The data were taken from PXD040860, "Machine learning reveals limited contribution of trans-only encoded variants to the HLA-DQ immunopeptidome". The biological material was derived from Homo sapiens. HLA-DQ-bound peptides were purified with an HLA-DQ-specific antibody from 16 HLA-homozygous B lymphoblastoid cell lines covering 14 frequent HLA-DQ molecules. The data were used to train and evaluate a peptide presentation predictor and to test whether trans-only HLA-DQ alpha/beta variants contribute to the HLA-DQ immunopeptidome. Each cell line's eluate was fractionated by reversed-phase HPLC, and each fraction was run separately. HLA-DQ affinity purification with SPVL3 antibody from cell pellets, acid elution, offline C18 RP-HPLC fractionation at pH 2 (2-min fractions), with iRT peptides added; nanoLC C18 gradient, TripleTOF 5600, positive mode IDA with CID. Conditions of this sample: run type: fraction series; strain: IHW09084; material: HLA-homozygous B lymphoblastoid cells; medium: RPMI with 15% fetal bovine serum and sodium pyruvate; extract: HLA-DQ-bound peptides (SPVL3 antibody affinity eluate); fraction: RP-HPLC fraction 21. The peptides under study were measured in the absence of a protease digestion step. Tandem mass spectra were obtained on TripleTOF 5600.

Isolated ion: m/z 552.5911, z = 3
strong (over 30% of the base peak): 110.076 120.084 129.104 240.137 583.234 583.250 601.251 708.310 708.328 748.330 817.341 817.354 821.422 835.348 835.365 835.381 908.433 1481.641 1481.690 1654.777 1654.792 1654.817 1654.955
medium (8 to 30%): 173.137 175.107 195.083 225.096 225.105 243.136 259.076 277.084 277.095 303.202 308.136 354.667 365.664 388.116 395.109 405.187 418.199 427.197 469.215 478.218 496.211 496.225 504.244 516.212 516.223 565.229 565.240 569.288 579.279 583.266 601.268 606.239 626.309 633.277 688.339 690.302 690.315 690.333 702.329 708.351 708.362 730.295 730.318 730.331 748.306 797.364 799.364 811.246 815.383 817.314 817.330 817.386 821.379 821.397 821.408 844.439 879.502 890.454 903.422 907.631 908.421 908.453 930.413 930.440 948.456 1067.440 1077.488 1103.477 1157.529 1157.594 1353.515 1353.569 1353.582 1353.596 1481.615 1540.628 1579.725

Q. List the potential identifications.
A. {"HSTTSSFSIEM[+15.9949]EKVG": "99%"}

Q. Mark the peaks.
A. y2 at 175.107, y3 at 303.202, y5 at 579.279, y6 at 708.328, y6^2 at 354.667, y7 at 821.408, y8 at 908.433, b2 at 225.096, b4 at 427.197, b6 at 601.251, b7 at 748.330, b8 at 835.365, b9 at 948.456, b10 at 1077.488, b12 at 1353.569, b13 at 1481.641, y6-18 at 690.315, y8-64 at 844.439, b3-18 at 308.136, b5-18 at 496.211, b6-18 at 583.250, b7-18 at 730.318, b7-18^2 at 365.664, b8-18 at 817.354, b9-18 at 930.440

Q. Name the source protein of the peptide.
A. Nuclear receptor coactivator 4 (NCOA4, Q13772), residues 275 to 289.